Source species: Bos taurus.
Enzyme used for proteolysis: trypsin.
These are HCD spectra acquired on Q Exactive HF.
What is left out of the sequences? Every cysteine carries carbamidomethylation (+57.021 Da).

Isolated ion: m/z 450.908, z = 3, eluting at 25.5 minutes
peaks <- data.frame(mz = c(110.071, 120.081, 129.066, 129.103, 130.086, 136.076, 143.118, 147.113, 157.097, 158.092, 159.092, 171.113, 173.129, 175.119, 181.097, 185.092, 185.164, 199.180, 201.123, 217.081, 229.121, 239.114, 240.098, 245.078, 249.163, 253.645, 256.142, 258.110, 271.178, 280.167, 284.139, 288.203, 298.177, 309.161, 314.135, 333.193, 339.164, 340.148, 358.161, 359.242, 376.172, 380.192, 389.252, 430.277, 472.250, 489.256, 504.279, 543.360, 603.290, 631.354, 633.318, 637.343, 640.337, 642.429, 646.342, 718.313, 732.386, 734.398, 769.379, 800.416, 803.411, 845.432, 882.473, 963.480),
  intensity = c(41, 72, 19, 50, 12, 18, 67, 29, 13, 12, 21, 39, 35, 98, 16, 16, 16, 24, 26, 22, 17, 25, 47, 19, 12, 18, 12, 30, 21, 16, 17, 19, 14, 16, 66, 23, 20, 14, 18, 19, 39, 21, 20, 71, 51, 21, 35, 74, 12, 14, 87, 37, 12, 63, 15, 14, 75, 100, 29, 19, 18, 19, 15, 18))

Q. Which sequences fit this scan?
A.
* HTHIQPWYLR: near certain

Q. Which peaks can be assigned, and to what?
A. 110.071 -> immonium H; 136.076 -> immonium Y; 158.092 -> y1-NH3; 159.092 -> immonium W; 175.119 -> y1; 239.114 -> b2; 271.178 -> y2-NH3; 288.203 -> y2; 309.161 -> b5++; 358.161 -> b3-H2O; 376.172 -> b3; 489.256 -> b4; 637.343 -> y4; 734.398 -> y5; 845.432 -> y6-NH3
Likely also present: EQVIAALR, 2+, precursor 450.27. Ions: 258.110 -> b2; 359.242 -> y3; 430.277 -> y4; 543.360 -> y5; 642.429 -> y6